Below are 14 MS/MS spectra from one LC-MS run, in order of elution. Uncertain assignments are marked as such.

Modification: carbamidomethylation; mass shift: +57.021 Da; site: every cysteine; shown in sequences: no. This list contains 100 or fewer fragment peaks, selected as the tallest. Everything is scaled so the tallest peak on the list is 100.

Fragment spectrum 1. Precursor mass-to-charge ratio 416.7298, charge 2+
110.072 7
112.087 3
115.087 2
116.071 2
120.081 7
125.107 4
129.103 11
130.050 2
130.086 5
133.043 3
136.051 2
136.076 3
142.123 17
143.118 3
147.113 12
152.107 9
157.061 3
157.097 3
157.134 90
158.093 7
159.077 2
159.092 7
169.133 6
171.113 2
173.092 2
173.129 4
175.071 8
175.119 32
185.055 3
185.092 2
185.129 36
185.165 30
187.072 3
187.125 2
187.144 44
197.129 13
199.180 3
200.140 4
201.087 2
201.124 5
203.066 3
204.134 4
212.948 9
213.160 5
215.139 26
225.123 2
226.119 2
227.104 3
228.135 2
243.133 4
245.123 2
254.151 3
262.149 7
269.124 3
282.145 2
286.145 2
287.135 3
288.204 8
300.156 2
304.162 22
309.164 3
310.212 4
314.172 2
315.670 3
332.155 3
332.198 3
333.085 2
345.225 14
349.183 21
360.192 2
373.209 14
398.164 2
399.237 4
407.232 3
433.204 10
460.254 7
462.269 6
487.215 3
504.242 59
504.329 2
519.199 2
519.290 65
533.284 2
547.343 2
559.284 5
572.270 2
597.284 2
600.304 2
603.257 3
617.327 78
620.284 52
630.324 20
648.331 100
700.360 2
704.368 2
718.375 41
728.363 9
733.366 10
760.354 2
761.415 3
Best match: ALEGLSSR
Assignment confidence: very high
Not ruled out: none
Matched peaks: 112.087 immonium R-NH3; 157.134 a_2+; 158.093 y_1-NH3+; 175.119 y_1+; 185.129 b_2+; 245.123 y_2-NH3+; 262.149 y_2+; 282.145 int. LEG-H2O; 300.156 int. LEG; 314.172 b_3+; 332.155 y_3-NH3+; 349.183 y_3+; 462.269 y_4+; 519.290 y_5+; 630.324 y_6-H2O+; 648.331 y_6+; 761.415 y_7+

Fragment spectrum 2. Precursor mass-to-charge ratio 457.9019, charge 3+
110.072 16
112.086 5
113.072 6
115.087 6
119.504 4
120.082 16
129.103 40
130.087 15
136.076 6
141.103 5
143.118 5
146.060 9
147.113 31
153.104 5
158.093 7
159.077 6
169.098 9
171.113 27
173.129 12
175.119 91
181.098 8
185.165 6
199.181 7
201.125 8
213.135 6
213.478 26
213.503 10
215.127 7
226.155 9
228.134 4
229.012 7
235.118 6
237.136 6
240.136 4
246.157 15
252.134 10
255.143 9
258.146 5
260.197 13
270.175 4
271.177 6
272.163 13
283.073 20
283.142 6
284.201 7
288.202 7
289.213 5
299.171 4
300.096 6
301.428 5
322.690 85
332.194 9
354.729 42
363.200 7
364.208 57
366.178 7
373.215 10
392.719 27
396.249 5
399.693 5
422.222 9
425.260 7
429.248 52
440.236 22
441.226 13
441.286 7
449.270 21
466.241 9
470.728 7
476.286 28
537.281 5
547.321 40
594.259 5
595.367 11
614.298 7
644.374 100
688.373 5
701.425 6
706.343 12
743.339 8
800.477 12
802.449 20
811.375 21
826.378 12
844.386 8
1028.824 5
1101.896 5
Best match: VHEFTETVPGQK
Assignment confidence: very high
Not ruled out: none
Matched peaks: 110.072 immonium H; 120.082 immonium F; 129.103 y_1-H2O+; 130.087 y_1-NH3+; 147.113 y_1+; 215.127 y_4++; 237.136 b_2+; 258.146 y_2-NH3+; 332.194 y_3+; 366.178 b_3+; 429.248 y_4+; 614.298 b_5+; 743.339 b_6+; 826.378 b_7-H2O+; 844.386 b_7+

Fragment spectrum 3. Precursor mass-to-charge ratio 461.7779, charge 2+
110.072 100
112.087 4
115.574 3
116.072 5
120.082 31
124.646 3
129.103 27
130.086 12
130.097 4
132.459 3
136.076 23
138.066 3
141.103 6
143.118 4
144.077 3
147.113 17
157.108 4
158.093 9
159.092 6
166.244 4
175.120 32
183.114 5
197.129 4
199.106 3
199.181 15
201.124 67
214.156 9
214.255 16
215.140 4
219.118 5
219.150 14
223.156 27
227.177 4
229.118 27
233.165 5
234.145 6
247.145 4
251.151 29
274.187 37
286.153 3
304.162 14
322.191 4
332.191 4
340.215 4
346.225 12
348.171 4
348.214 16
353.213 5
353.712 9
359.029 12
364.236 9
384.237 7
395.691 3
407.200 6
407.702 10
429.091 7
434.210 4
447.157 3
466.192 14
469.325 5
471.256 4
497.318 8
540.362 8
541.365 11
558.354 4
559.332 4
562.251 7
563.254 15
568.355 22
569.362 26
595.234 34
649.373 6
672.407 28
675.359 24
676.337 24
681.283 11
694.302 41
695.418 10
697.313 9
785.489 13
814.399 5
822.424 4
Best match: HLLIGDVR
Assignment confidence: moderate
Not ruled out: none
Matched peaks: 110.072 immonium H; 112.087 immonium R-NH3; 157.108 y_1-H2O+; 158.093 y_1-NH3+; 175.120 y_1+; 223.156 a_2+; 251.151 b_2+; 274.187 y_2+; 346.225 b_3-H2O+; 364.236 b_3+; 649.373 b_6+; 672.407 y_6+; 785.489 y_7+

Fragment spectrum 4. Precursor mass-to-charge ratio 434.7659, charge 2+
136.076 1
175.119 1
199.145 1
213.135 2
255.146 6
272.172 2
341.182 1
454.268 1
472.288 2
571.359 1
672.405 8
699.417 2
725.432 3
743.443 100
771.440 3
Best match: unassigned

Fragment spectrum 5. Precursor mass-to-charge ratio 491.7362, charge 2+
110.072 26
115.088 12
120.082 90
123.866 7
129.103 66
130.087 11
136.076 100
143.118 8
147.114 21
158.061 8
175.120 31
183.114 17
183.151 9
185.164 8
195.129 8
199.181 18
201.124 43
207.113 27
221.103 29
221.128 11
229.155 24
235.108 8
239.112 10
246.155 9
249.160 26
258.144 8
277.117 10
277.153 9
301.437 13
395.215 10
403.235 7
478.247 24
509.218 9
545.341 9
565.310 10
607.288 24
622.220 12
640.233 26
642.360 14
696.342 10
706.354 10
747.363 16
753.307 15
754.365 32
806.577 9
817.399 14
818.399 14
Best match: no confident match

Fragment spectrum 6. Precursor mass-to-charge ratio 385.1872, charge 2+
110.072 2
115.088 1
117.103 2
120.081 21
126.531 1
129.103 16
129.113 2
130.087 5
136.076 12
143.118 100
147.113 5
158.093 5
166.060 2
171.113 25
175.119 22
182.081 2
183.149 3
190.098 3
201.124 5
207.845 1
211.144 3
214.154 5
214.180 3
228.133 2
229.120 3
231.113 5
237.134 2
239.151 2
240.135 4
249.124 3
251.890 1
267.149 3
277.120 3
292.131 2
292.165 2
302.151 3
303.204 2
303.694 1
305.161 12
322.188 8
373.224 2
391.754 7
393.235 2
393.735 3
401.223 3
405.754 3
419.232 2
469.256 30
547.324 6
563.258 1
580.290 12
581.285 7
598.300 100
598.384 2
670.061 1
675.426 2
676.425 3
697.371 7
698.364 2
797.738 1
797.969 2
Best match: not identified

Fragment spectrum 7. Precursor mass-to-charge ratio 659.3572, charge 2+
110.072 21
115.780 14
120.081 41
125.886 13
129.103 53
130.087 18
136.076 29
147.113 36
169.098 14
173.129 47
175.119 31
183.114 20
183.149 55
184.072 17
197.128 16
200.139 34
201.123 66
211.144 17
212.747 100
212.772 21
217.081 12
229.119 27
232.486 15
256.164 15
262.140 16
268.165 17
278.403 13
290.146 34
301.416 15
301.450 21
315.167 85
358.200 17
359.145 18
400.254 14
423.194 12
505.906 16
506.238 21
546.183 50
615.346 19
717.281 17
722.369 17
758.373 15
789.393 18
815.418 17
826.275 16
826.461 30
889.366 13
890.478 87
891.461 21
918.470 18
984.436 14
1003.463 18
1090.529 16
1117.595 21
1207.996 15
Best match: TVNIPAVTVM[+15.9949]EK
Assignment confidence: moderate
Not ruled out: none
Matched peaks: 129.103 y_1-H2O+; 130.087 y_1-NH3+; 147.113 y_1+; 173.129 a_2+; 183.114 b_2-H2O+; 201.123 b_2+; 268.165 int. PAV; 315.167 b_3+; 423.194 y_3+; 722.369 y_6+; 890.478 y_8+; 1117.595 y_10+

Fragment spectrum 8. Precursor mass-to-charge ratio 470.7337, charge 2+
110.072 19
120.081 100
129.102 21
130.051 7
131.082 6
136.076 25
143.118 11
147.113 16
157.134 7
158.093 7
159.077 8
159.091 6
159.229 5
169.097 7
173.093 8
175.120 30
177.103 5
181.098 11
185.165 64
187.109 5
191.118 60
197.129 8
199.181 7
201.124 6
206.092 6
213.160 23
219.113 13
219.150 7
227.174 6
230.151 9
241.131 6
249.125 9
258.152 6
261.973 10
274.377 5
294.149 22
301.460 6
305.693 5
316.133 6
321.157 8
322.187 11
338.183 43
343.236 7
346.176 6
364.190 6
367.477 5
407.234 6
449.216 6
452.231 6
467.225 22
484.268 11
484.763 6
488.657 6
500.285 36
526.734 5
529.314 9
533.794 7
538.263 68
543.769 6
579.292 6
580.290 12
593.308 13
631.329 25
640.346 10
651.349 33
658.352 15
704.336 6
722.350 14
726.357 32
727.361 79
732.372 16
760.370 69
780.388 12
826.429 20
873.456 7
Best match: AFEWIM[+15.9949]K
Assignment confidence: high
Not ruled out: none
Matched peaks: 120.081 immonium F; 129.102 y_1-H2O+; 147.113 y_1+; 159.091 immonium W; 191.118 a_2+; 219.113 b_2+; 230.151 y_2-CH4SO+; 294.149 y_2+; 343.236 y_3-CH4SO+; 407.234 y_3+; 529.314 y_4-CH4SO+; 593.308 y_4+; 658.352 y_5-CH4SO+; 704.336 y_5-H2O+; 722.350 y_5+

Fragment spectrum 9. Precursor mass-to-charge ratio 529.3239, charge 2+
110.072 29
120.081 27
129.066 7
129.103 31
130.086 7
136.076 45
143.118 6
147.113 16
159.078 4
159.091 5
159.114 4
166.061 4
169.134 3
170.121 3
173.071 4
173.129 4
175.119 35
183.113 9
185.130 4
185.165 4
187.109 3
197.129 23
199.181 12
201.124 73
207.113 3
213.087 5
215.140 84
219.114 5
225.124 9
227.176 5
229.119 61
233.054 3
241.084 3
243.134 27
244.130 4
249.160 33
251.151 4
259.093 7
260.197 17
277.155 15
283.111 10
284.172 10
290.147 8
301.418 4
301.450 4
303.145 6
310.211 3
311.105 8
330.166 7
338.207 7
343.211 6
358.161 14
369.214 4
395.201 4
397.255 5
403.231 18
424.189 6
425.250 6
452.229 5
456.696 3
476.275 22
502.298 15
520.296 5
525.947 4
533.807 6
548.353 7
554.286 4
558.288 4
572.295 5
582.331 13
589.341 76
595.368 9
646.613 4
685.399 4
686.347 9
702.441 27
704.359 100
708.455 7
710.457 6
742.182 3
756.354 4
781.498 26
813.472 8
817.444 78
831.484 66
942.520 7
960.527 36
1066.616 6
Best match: YLASLLLHK
Assignment confidence: low
Not ruled out: none
Matched peaks: 110.072 immonium H; 129.103 y_1-H2O+; 130.086 y_1-NH3+; 136.076 immonium Y; 147.113 y_1+; 249.160 a_2+; 277.155 b_2+; 284.172 y_2+; 397.255 y_3+; 710.457 y_6+; 781.498 y_7+

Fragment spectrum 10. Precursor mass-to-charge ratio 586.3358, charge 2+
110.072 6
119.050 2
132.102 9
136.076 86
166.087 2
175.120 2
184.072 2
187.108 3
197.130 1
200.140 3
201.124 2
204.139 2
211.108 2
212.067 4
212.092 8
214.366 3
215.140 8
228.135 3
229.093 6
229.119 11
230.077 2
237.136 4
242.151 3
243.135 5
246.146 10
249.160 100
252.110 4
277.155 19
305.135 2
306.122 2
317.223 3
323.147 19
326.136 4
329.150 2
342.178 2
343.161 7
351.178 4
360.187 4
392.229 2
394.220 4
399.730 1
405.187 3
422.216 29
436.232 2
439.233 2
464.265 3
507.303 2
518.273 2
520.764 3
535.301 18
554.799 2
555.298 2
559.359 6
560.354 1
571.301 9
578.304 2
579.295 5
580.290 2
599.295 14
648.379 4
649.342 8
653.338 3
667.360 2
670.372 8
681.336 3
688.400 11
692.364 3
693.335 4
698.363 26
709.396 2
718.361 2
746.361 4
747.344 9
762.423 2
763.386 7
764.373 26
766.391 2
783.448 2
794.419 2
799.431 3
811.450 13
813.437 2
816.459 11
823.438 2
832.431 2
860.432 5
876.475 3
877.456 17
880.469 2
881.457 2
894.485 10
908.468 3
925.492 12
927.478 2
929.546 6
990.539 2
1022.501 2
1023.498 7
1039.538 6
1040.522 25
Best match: ELLQESALIR
Assignment confidence: low
Not ruled out: none
Matched peaks: 175.120 y_1+; 215.140 a_2+; 243.135 b_2+; 399.730 y_7-H2O++; 559.359 y_5+; 688.400 y_6+; 799.431 y_7-NH3+; 816.459 y_7+; 929.546 y_8+

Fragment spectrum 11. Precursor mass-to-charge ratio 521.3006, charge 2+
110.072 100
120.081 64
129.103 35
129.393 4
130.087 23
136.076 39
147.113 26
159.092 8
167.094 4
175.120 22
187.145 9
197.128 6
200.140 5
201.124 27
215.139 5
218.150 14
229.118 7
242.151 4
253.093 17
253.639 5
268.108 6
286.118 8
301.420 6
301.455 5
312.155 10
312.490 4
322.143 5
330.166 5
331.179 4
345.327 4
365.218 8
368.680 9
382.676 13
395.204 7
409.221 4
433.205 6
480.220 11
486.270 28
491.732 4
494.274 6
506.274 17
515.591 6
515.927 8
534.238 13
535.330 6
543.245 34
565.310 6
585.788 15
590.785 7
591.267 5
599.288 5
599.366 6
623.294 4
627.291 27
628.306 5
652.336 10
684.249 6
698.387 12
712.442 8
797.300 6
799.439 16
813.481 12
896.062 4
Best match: DLTLLPVDR
Assignment confidence: low
Not ruled out: none
Matched peaks: 175.120 y_1+; 201.124 a_2+; 229.118 b_2+; 312.155 b_3-H2O+; 330.166 b_3+; 486.270 y_4+; 712.442 y_6+; 813.481 y_7+
Apparently also in the isolation window: HDLNFHTYGLFAK, charge 3, m/z 521.60; its peaks: 147.113 y_1+; 218.150 y_2+; 253.093 b_2+; 365.218 y_3+; 480.220 b_4+; 627.291 b_5+; 698.387 y_6+; 799.439 y_7+

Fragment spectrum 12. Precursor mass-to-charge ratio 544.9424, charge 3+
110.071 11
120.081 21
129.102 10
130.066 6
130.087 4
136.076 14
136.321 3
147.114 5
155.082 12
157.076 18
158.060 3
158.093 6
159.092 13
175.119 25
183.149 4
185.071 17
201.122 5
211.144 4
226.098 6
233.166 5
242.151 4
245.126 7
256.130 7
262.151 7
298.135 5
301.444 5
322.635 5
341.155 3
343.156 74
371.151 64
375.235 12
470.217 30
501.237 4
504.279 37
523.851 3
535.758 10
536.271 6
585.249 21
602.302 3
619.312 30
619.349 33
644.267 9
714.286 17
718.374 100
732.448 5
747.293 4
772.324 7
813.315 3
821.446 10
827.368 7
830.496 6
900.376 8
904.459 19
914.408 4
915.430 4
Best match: no peptide assigned

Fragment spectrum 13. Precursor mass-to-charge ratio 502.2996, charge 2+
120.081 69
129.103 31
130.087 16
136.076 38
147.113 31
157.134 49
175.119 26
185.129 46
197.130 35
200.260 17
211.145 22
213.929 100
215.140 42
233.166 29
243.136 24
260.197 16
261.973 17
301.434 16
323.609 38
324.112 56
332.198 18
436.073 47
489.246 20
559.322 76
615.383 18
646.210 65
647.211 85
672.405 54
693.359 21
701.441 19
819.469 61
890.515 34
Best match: LAFIEAALR
Assignment confidence: high
Not ruled out: none
Matched peaks: 120.081 immonium F; 157.134 a_2+; 175.119 y_1+; 185.129 b_2+; 332.198 b_3+; 559.322 y_5+; 672.405 y_6+; 819.469 y_7+; 890.515 y_8+

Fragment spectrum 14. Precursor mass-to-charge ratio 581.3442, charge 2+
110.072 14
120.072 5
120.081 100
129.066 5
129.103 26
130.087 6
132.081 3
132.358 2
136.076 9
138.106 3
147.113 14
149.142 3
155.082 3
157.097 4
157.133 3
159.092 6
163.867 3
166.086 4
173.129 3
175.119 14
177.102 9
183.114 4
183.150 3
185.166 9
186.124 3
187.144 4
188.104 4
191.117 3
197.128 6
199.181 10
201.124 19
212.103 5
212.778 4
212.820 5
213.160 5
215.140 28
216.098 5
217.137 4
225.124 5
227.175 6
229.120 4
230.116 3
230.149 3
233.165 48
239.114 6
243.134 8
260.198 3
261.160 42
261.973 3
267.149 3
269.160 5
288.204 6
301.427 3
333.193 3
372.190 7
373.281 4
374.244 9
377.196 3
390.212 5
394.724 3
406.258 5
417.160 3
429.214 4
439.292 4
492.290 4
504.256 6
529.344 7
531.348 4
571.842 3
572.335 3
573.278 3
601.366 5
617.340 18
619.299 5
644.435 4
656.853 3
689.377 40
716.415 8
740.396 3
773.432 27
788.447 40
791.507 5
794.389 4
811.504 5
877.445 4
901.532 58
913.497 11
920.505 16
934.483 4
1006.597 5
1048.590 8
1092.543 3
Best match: LFLVCQIIR
Assignment confidence: high
Not ruled out: none
Matched peaks: 120.081 immonium F; 175.119 y_1+; 185.166 int. LV-CO; 199.181 int. II-CO; 213.160 int. LV; 227.175 int. II; 233.165 a_2+; 261.160 b_2+; 288.204 y_2+; 374.244 b_3+; 394.724 y_6++; 529.344 y_4+; 572.335 precursor-H2O++; 689.377 y_5+; 788.447 y_6+; 901.532 y_7+; 1048.590 y_8+
Apparently also in the isolation window: ELFGVLNGWK, charge 2, m/z 581.82; its peaks: 147.113 y_1+; 243.134 b_2+; 333.193 y_2+; 390.212 y_3+; 504.256 y_4+; 617.340 y_5+; 716.415 y_6+; 773.432 y_7+; 920.505 y_8+

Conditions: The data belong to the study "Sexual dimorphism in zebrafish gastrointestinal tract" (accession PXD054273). This one is from Danio rerio. Enzyme used for proteolysis: trypsin. Which instrument and fragmentation? Q Exactive HF and HCD.